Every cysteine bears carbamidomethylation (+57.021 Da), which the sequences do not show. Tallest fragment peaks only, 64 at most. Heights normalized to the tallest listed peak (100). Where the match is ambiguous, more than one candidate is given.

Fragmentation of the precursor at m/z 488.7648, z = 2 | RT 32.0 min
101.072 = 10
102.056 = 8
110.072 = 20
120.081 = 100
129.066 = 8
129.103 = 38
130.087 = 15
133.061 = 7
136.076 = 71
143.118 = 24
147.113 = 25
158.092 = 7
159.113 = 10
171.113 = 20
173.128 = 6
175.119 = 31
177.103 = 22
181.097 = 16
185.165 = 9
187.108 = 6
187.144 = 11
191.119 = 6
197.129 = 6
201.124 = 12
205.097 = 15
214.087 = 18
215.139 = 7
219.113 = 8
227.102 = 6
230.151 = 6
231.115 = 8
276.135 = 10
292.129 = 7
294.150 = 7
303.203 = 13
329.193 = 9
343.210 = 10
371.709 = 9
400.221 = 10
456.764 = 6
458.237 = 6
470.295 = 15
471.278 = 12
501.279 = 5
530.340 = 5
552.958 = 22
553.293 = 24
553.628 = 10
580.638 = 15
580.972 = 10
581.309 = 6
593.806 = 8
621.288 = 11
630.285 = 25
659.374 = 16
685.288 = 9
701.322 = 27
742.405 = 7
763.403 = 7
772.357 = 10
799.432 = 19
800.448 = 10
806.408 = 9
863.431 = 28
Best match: LGM[Oxidation]ENIGVK
Conf.: very high, 99%
Modified residues: oxidation on M3
Formula: C41H73N11O14S
Precursor error: +9.3 ppm
Explained intensity: 23%
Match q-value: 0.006
Order not fixed by the main ion series: E4-I6, G7-V8
Assignments: y1 (147.11), y3 (303.20), y6 (659.37), y7 (806.41), y8 (863.43), b2 (171.11), y1-H2O (129.10), y1-NH3 (130.09), y8-CH4SO (799.43), a2 (143.12), parent-CH4SO 2+ (456.76), E immonium (102.06)

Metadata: Enzyme: trypsin. MS instrument: Q Exactive | fragmentation: HCD.